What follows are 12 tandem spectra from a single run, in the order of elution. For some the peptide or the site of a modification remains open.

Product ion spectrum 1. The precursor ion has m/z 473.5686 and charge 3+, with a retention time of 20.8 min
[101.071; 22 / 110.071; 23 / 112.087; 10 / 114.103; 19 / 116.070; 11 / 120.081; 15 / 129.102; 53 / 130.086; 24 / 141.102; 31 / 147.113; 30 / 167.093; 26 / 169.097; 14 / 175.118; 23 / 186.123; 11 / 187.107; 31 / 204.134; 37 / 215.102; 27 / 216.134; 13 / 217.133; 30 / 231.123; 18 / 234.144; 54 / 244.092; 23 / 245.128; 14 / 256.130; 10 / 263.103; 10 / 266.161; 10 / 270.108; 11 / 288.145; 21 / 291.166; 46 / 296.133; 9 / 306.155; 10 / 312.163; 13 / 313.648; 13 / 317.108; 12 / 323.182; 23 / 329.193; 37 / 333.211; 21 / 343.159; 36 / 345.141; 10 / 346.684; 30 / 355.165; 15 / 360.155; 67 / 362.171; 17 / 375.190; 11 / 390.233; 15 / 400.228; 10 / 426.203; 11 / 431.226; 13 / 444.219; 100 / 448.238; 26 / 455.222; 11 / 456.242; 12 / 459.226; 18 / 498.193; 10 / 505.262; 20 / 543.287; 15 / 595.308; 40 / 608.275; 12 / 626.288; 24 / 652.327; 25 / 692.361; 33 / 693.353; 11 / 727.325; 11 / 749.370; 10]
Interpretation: [Carbamidomethyl]-KHTSDTPFDVSK, 85%
PTMs: carbamidomethylation on the N-terminus; Theoretical neutral mass: 1417.6838 Da; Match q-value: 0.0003; Species: Escherichia coli
Labelled peaks:
  110.071 Imm-H
  120.081 Imm-F
  129.102 y_1-H2O
  130.086 y_1-NH3
  147.113 y_1
  186.123 b_1
  216.134 y_2-H2O
  234.144 y_2
  256.130 b_4 2+
  306.155 b_2-NH3
  313.648 b_5 2+
  323.182 b_2
  333.211 y_3
  346.684 y_6 2+
  355.165 b_6-H2O 2+
  360.155 internal PFD
  362.171 internal FDV
  448.238 y_4
  459.226 internal PFDV
  595.308 y_5
  608.275 b_5-H2O
  626.288 b_5
  692.361 y_6
  727.325 b_6

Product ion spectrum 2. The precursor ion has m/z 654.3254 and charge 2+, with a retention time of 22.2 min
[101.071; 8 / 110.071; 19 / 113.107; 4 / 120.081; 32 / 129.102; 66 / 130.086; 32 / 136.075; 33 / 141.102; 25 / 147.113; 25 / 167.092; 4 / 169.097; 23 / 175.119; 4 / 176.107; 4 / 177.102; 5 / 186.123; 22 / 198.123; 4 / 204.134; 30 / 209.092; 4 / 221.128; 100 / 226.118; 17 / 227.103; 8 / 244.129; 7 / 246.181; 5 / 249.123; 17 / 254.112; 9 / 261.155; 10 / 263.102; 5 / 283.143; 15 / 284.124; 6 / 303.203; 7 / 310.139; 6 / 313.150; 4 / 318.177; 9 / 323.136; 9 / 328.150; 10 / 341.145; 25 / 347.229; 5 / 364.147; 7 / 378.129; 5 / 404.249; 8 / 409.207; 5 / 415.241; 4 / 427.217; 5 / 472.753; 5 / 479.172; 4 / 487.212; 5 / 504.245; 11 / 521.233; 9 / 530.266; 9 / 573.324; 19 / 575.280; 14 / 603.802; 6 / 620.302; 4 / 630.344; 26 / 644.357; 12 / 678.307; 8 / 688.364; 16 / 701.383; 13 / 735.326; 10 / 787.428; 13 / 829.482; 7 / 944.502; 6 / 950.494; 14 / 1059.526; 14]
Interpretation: TFDDKAPE[Carbamidomethyl]TVK, 35%; TFDDK[Carbamidomethyl]APETVK, 35%
Labelled peaks for the leading candidate:
  120.081 Imm-F
  129.102 y_1-H2O
  130.086 y_1-NH3
  147.113 y_1
  221.128 a_2
  246.181 y_2
  249.123 b_2
  347.229 y_3
  364.147 b_3
  378.129 internal FDD
  415.241 y_7 2+
  472.753 y_8 2+
  479.172 b_4
  530.266 y_9 2+
  603.802 y_10 2+
  630.344 y_5
  678.307 b_6
  701.383 y_6
  829.482 y_7
  944.502 y_8
  1059.526 y_9

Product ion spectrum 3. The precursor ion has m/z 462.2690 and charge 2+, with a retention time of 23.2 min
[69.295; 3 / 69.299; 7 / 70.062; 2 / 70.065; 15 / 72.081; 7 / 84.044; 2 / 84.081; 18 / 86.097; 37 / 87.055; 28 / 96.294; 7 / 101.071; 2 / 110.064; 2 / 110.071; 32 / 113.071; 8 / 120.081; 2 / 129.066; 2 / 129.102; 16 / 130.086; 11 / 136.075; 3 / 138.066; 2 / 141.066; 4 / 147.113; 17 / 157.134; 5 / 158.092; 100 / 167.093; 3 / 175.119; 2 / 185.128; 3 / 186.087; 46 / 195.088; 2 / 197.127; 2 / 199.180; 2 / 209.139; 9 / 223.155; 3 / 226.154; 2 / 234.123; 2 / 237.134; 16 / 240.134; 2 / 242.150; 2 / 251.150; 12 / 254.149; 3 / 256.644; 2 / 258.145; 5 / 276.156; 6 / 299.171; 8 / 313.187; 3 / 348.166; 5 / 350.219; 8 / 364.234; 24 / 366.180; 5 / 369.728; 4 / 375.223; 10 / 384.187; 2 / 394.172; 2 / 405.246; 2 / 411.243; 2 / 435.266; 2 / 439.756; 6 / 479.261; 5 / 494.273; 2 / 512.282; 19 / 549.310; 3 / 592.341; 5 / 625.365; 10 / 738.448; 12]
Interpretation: [Carbamidomethyl]-GALLHVEK, 85%
PTMs: carbamidomethylation on the N-terminus; Theoretical neutral mass: 922.5236 Da; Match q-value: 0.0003; Species: Escherichia coli
Labelled peaks:
  72.081 Imm-V
  84.044 Imm-E-H2O
  84.081 Imm-K-NH3
  86.097 Imm-L/I
  87.055 a_1
  110.071 Imm-H
  129.102 y_1-H2O
  130.086 y_1-NH3
  147.113 y_1
  157.134 internal AL-CO
  158.092 a_2
  185.128 internal AL
  186.087 b_2
  209.139 internal HV-CO
  223.155 internal LH-CO
  237.134 internal HV
  251.150 internal LH
  256.644 y_4 2+
  258.145 y_2-H2O
  276.156 y_2
  299.171 b_3
  313.187 y_5 2+
  348.166 internal HVE-H2O
  350.219 internal LHV
  364.234 internal LLH
  366.180 internal HVE
  369.728 y_6 2+
  375.223 y_3
  405.246 y_7 2+
  479.261 internal LHVE
  494.273 y_4-H2O
  512.282 y_4
  549.310 b_5
  625.365 y_5
  738.448 y_6

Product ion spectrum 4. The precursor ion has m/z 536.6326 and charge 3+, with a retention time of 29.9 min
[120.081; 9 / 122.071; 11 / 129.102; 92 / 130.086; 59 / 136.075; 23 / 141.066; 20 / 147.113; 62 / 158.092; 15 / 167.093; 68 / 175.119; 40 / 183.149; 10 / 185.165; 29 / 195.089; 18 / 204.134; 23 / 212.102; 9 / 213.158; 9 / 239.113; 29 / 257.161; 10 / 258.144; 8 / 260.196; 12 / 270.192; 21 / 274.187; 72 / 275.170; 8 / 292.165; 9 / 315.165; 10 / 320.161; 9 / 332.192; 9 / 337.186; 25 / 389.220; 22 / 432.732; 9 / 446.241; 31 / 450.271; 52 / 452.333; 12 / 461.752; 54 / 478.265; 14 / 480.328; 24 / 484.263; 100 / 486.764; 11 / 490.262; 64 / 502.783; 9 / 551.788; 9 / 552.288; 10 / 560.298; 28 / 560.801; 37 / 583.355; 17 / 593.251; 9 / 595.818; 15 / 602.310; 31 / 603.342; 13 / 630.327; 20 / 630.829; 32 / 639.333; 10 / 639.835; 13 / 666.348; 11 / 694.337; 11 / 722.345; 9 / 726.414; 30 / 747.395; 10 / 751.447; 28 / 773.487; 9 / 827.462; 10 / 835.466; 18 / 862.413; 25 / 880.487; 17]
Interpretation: RLLAEH[Carbamidomethyl]NLDASAIK, 75%
Labelled peaks:
  129.102 y_1-H2O
  130.086 y_1-NH3
  147.113 y_1
  260.196 y_2
  270.192 b_2
  389.220 b_6 2+
  446.241 b_7 2+
  502.783 b_8 2+
  551.788 b_9-NH3 2+
  552.288 b_9-NH3 2+ 13C
  560.298 b_9 2+
  560.801 b_9 2+ 13C
  583.355 b_5
  595.818 b_10 2+
  630.327 b_11-H2O 2+
  639.333 b_11 2+
  639.835 b_11 2+ 13C

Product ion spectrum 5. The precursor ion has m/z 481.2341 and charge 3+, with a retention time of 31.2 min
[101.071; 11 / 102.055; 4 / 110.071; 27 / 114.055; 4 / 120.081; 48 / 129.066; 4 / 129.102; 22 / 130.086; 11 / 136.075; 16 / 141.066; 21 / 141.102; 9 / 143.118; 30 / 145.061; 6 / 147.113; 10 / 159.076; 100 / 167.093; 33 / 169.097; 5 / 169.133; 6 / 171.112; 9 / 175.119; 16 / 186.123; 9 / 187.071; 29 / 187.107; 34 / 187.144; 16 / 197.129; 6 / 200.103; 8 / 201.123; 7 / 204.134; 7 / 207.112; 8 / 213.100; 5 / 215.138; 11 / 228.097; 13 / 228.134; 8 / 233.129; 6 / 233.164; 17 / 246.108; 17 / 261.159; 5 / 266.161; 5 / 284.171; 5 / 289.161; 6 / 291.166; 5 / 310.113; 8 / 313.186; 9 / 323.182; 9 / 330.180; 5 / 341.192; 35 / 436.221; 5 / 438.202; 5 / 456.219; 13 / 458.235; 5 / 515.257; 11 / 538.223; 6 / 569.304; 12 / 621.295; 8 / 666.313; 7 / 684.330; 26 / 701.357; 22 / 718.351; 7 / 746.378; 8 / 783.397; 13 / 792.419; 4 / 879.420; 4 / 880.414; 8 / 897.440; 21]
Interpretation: DASGTINVDIDH[Carbamidomethyl]K, 70%
Labelled peaks:
  110.071 Imm-H
  129.102 y_1-H2O
  130.086 y_1-NH3
  147.113 y_1
  159.076 a_2
  187.071 b_2
  246.108 a_3
  323.182 y_2-H2O
  341.192 y_2
  456.219 y_3
  538.223 internal DIDH[Carbamidomethyl]
  569.304 y_4
  666.313 y_5-H2O
  684.330 y_5
  783.397 y_6
  880.414 y_7-NH3
  897.440 y_7

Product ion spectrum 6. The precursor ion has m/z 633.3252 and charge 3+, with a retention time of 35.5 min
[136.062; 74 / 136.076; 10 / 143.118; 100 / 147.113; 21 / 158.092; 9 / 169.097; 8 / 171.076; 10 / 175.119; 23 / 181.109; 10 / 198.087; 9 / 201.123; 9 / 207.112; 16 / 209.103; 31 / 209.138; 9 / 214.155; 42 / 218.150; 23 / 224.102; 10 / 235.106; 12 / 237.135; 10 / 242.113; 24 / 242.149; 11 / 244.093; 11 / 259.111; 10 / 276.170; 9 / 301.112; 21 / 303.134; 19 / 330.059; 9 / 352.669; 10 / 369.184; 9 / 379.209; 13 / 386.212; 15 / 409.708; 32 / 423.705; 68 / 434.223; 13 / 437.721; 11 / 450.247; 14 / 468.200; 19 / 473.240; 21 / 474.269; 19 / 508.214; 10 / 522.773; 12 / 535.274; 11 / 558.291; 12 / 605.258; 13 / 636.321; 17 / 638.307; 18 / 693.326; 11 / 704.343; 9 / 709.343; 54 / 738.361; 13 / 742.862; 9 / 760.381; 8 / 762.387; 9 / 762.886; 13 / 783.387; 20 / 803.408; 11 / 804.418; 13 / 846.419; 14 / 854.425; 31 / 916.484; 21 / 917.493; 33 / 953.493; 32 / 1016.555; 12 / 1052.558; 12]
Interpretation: [Carbamidomethyl]-LAHAMGAHVVAFTTSEAK, 70%
Labelled peaks:
  143.118 a_1
  147.113 y_1
  201.123 y_2-NH3
  209.103 y_4-NH3 2+
  209.138 internal HV-CO
  214.155 a_2
  218.150 y_2
  237.135 internal HV
  242.149 b_2
  379.209 b_3
  423.705 b_8 2+
  434.223 y_4
  450.247 b_4
  473.240 b_9 2+
  522.773 b_10 2+
  535.274 y_5
  558.291 b_11 2+
  636.321 y_6
  638.307 b_6
  709.343 b_7
  760.381 y_15 2+
  783.387 y_7
  854.425 y_8
  953.493 y_9
  1052.558 y_10

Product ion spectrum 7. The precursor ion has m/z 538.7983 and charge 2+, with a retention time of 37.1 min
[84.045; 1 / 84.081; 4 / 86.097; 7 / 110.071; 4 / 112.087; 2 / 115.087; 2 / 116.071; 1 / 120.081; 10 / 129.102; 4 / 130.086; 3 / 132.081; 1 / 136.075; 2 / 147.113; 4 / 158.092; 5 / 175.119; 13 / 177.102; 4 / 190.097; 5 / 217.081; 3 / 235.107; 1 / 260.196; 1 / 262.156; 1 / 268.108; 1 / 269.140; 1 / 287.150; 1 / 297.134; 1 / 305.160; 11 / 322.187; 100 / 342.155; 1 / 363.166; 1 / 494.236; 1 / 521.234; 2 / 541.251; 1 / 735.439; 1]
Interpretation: [Carbamidomethyl]-FHAQYLLK, 55%; FH[Carbamidomethyl]AQYLLK, 10%
Labelled peaks for the leading candidate:
  84.045 Imm-Q-NH3
  84.081 Imm-K-NH3
  86.097 Imm-L/I
  110.071 Imm-H
  120.081 Imm-F
  129.102 y_1-H2O
  130.086 y_1-NH3
  136.075 Imm-Y
  147.113 y_1
  177.102 a_1
  260.196 y_2
  342.155 b_2
  541.251 b_4
  735.439 y_6

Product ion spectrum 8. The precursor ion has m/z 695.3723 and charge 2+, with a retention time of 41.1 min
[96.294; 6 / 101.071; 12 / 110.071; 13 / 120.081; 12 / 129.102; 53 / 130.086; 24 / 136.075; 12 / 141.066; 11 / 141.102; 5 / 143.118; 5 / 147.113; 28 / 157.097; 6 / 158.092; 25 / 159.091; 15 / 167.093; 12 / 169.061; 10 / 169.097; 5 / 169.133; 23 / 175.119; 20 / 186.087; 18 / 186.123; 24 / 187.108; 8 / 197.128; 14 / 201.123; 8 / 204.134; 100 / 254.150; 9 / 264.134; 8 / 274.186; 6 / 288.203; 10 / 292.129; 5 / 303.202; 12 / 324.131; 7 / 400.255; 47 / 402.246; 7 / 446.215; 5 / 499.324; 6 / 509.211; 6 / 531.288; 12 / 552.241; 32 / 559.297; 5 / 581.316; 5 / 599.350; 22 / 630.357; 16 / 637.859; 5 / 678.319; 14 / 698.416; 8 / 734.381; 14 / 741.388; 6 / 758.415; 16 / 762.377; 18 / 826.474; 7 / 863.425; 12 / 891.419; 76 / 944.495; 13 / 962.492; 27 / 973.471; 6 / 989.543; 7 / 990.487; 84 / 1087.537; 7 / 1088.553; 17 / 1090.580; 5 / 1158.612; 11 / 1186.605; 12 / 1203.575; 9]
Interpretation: DLEH[Carbamidomethyl]PIEVPVGK, 65%; DLE[Carbamidomethyl]HPIEVPVGK, 10%
Labelled peaks for the leading candidate:
  110.071 Imm-H
  129.102 y_1-H2O
  130.086 y_1-NH3
  147.113 y_1
  157.097 internal VG
  169.133 internal VP-CO
  186.123 y_2-H2O
  187.108 y_2-NH3
  197.128 internal VP
  201.123 a_2
  204.134 y_2
  254.150 internal PVG
  303.202 y_3
  324.131 internal EH[Carbamidomethyl]
  400.255 y_4
  446.215 b_7 2+
  499.324 y_5
  552.241 b_4
  581.316 y_10 2+
  637.859 y_11 2+
  734.381 a_6
  762.377 b_6
  863.425 a_7
  891.419 b_7
  962.492 a_8
  990.487 b_8
  1087.537 b_9
  1158.612 a_10
  1186.605 b_10

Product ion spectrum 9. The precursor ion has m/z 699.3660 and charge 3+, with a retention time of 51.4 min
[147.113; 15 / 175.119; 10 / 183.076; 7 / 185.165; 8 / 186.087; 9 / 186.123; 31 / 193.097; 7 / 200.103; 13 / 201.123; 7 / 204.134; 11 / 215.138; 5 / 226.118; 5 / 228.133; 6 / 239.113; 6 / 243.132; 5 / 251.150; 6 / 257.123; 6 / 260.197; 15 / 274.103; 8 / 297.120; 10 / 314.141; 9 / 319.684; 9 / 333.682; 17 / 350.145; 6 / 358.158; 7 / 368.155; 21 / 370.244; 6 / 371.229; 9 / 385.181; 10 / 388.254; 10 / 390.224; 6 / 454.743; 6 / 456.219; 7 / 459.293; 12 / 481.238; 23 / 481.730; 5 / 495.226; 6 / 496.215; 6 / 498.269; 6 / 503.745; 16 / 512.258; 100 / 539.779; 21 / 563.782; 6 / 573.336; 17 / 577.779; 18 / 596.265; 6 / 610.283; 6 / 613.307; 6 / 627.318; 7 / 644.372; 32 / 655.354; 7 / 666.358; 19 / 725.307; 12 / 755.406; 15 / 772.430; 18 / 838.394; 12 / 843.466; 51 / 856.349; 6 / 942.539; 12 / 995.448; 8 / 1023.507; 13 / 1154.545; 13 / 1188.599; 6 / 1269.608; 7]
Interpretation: [Carbamidomethyl]-KIETHLEDMVAQANAQLK, 85%
PTMs: carbamidomethylation on the N-terminus; Theoretical neutral mass: 2095.0732 Da; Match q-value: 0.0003; Species: Escherichia coli
Labelled peaks:
  147.113 y_1
  186.087 internal AN
  186.123 b_1
  200.103 internal AQ
  215.138 internal IE-CO
  239.113 internal TH
  243.132 internal IE
  251.150 internal HL
  257.123 internal ANA
  260.197 y_2
  333.682 b_5 2+
  350.145 internal ETH-H2O
  358.158 internal LED
  368.155 internal ETH
  370.244 y_3-H2O
  371.229 y_3-NH3
  385.181 internal AQAN
  388.254 y_3
  390.224 b_6 2+
  454.743 b_7 2+
  459.293 y_4
  481.238 internal IETH
  503.745 b_8-NH3 2+
  512.258 b_8 2+
  573.336 y_5
  577.779 b_9 2+
  627.318 b_10 2+
  644.372 y_6
  666.358 b_5
  755.406 y_7-NH3
  772.430 y_7
  843.466 y_8
  942.539 y_9
  1023.507 b_8
  1154.545 b_9
  1188.599 y_11

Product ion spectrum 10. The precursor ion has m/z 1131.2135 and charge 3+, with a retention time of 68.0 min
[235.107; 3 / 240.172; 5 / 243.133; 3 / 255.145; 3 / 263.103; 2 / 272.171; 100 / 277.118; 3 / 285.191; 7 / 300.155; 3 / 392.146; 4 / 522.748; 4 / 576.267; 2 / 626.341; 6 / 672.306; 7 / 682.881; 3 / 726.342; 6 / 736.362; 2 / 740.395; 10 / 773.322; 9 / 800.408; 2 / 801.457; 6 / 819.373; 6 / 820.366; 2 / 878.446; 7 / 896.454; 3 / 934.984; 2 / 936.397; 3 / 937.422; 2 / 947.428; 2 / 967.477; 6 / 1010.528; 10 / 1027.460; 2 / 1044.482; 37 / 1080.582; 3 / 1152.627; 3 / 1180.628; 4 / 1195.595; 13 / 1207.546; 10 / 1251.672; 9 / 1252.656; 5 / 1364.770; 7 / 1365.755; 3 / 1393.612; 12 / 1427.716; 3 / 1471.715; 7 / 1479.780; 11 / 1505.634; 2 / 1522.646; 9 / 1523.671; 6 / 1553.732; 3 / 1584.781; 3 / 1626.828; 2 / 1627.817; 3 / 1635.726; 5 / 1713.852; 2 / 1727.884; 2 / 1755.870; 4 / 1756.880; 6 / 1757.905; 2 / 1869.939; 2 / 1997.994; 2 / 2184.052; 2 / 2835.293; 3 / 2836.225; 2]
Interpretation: VK[Carboxymethyl]PIRDEDGLAIDFEIEGEYPQFGNNDPR, 35%
Labelled peaks:
  235.107 internal DF-CO
  243.133 internal EI
  255.145 y_2-NH3
  263.103 internal DF
  272.171 y_2
  277.118 internal FE
  300.155 internal AID
  392.146 internal DFE
  522.748 y_9 2+
  672.306 y_6
  726.342 internal PIRDED
  819.373 y_7
  947.428 y_8
  1027.460 y_9-NH3
  1044.482 y_9
  1207.546 y_10
  1252.656 b_11
  1365.755 b_12
  1393.612 y_12
  1505.634 y_13-NH3
  1522.646 y_13
  1553.732 y_27 2+
  1627.817 b_14
  1635.726 y_14
  1756.880 b_15
  1869.939 b_16

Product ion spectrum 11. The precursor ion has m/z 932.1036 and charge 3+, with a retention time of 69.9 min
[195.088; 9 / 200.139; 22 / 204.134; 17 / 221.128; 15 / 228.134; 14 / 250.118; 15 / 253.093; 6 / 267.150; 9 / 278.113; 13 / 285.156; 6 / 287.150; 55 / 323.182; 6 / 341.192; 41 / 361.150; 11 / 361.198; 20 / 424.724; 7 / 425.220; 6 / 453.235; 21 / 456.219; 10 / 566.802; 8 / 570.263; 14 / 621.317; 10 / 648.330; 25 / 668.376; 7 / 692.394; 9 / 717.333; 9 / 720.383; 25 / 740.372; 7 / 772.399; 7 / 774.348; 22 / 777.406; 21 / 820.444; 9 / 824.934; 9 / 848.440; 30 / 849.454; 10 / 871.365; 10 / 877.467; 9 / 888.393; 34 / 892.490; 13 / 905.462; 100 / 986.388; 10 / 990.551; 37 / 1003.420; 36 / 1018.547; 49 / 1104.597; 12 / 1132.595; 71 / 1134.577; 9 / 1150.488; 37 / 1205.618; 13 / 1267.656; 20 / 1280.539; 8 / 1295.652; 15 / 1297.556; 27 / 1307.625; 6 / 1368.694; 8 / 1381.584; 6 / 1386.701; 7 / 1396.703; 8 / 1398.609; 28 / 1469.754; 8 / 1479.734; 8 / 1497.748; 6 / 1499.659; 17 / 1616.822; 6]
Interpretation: [Carbamidomethyl]-FRPYVGAGINYTTFFDNGFNDHGK, 60%
Labelled peaks:
  195.088 internal HG
  200.139 internal IN-CO
  204.134 y_2
  228.134 internal IN
  250.118 internal NY-CO
  253.093 internal DH
  278.113 internal NY
  285.156 internal GIN
  323.182 y_3-H2O
  341.192 y_3
  361.198 b_2
  424.724 b_7 2+
  453.235 b_8 2+
  456.219 y_4
  566.802 b_10 2+
  570.263 y_5
  621.317 b_4
  648.330 b_11 2+
  717.333 y_6
  720.383 b_5
  740.372 b_13-H2O 2+
  774.348 y_7
  777.406 b_6
  820.444 a_7
  848.440 b_7
  871.365 y_8-NH3
  877.467 a_8
  888.393 y_8
  905.462 b_8
  986.388 y_9-NH3
  990.551 a_9
  1003.420 y_9
  1018.547 b_9
  1104.597 a_10
  1132.595 b_10
  1150.488 y_10
  1267.656 a_11
  1280.539 y_11-NH3
  1295.652 b_11
  1297.556 y_11
  1381.584 y_12-NH3
  1396.703 b_12
  1398.609 y_12
  1469.754 a_13
  1479.734 b_13-H2O
  1497.748 b_13
  1499.659 y_13

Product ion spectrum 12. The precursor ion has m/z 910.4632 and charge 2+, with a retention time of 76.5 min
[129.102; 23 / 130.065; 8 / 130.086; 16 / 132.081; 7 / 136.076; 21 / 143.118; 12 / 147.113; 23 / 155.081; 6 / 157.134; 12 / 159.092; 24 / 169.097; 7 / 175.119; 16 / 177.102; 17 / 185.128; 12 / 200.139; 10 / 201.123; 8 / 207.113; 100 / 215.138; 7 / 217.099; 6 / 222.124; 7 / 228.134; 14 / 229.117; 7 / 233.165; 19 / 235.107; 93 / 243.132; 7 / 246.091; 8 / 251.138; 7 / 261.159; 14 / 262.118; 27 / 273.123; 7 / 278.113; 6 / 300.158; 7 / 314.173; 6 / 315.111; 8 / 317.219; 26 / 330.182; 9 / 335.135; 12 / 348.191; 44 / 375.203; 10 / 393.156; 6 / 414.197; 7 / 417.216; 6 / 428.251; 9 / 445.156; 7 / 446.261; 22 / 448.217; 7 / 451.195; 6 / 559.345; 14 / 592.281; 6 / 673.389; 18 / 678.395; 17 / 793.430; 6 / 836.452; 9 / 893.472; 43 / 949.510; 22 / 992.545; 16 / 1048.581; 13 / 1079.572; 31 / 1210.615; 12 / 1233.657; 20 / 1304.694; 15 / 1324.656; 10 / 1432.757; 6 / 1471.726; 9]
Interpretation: SFIFNMSVGYNLEGIK at M+1, 99%
PTMs: none; Theoretical neutral mass: 1817.9022 Da; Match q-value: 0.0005; Species: Escherichia coli
Labelled peaks:
  129.102 y_1-H2O
  130.086 y_1-NH3
  136.076 Imm-Y
  147.113 y_1
  200.139 internal NL-CO
  207.113 a_2
  215.138 internal LE-CO
  217.099 b_2-H2O
  228.134 internal NL
  233.165 internal FI-CO
  235.107 b_2
  243.132 internal LE
  246.091 internal NM
  261.159 internal FI
  262.118 internal FN
  278.113 internal YN
  317.219 y_3
  330.182 b_3-H2O
  335.135 internal GYN
  348.191 b_3
  375.203 internal IFN
  393.156 internal FNM
  414.197 internal NLEG
  428.251 y_4-H2O
  446.261 y_4
  448.217 internal GYNL
  559.345 y_5
  592.281 b_5-NH3
  673.389 y_6
  836.452 y_7
  893.472 y_8
  992.545 y_9
  1079.572 y_10
  1210.615 y_11
  1324.656 y_12
  1471.726 y_13

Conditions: The specimen is from Escherichia coli. The enzyme used for digestion was trypsin. Tandem mass spectra were obtained on Q Exactive by means of HCD fragmentation.